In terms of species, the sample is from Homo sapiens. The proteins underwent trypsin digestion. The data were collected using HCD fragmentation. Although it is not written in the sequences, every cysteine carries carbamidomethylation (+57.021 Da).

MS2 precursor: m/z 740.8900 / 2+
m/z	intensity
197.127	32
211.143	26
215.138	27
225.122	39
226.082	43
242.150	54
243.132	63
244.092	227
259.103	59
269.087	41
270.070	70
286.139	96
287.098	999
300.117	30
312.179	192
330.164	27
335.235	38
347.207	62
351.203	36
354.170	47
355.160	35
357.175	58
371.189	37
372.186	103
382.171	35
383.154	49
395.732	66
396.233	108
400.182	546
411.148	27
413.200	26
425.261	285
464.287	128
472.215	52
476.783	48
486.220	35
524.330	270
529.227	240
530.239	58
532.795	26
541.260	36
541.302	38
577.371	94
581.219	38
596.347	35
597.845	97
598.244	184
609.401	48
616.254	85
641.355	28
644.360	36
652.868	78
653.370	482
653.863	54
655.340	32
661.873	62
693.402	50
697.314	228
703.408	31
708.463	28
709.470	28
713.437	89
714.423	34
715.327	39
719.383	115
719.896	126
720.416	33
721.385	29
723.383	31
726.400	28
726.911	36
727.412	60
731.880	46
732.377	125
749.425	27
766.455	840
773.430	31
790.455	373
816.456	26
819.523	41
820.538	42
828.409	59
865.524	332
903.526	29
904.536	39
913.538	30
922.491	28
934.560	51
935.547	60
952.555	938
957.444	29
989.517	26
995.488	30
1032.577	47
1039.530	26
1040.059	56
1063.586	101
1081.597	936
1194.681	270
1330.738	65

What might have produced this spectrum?
  (+43.01)-DQLESVLEVLHR: 0.99

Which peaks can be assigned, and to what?
LE-28 internal 215.138
LE-18 internal 225.122
QL internal 242.150
LE internal 243.132
a2 259.103
b2-18 269.087
b2-17 270.070
b2 287.098
y2 312.179
LES internal 330.164
QLE internal 371.189
a3 372.186
b3-18 382.171
b3-17 383.154
b3 400.182
y3 425.261
y8(2+) 476.783
y4 524.330
b4 529.227
y9-17(2+) 532.795
y9(2+) 541.302
y10(2+) 597.845
b5-18 598.244
b5 616.254
y11-18(2+) 652.868
y5 653.370
y11(2+) 661.873
b6-18 697.314
b6 715.327
prec-18(2+) 731.880
prec-17(2+) 732.377
y6-17 749.425
y6 766.455
b7 828.409
y7 865.524
y8 952.555
b8 957.444
y9-18 1063.586
y9 1081.597
y10 1194.681

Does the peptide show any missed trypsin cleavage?
None were missed.

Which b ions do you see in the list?
b2, b3, b4, b5, b6, b7 and b8.

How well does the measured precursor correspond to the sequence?
Referenced to the computed m/z of 740.8914, the error is -1.8 ppm.